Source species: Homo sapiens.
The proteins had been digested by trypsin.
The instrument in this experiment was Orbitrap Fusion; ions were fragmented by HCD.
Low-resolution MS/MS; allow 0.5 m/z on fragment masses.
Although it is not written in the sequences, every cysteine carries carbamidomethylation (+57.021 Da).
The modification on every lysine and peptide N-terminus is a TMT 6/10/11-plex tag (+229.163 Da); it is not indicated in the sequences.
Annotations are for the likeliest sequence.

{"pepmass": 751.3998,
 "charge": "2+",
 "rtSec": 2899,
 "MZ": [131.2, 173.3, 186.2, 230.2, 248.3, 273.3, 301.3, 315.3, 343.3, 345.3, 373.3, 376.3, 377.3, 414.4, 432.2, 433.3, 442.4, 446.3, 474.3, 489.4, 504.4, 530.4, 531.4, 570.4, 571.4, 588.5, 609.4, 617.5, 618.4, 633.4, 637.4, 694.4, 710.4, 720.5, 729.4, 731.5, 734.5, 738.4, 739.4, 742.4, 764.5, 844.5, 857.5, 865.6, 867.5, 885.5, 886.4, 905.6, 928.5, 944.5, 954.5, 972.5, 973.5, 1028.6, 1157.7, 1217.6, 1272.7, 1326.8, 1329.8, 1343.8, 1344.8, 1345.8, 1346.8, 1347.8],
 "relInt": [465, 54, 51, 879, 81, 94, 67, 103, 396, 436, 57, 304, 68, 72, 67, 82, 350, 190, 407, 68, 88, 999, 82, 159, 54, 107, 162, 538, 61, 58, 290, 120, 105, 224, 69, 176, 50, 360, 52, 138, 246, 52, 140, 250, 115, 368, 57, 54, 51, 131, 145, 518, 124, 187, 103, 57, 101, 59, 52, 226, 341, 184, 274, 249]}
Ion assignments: 376.3 is y1 | 530.4 is y3 | 617.5 is y4 | 764.5 is y5 | 865.6 is y6 | 1028.6 is y7 | 1157.7 is y8 | 345.3 is b1 | 474.3 is b2 | 637.4 is b3 | 738.4 is b4 | 885.5 is b5 | 972.5 is b6 | 570.4 is y8-H2O++ | 720.5 is b4-H2O | 867.5 is b5-H2O | 954.5 is b6-H2O | 446.3 is a2 | 609.4 is a3 | 710.4 is a4 | 857.5 is a5 | 944.5 is a6 | 433.3 is y2 or y6++ | 742.4 is p-H2O++ | 377.3 is y1 isotope | 531.4 is y3 isotope | 618.4 is y4 isotope | 739.4 is b4 isotope | 886.4 is b5 isotope | 973.5 is b6 isotope
Matches: {"DEYTFSPGK": "confident"}
PTMs: only the fixed ones
Formula: C63[13C]8H106N12[15N]2O21
Theoretical neutral mass: 1500.7866 Da
Cleavages seen: 7 of 8
Source protein: DNA topoisomerase 2-beta (TOP2B, Q02880)
Protein positions: 1419-1427
Protein's organism: Homo sapiens
Measured neutral mass: 1500.785 Da
Order not fixed by the main ion series: P7-G8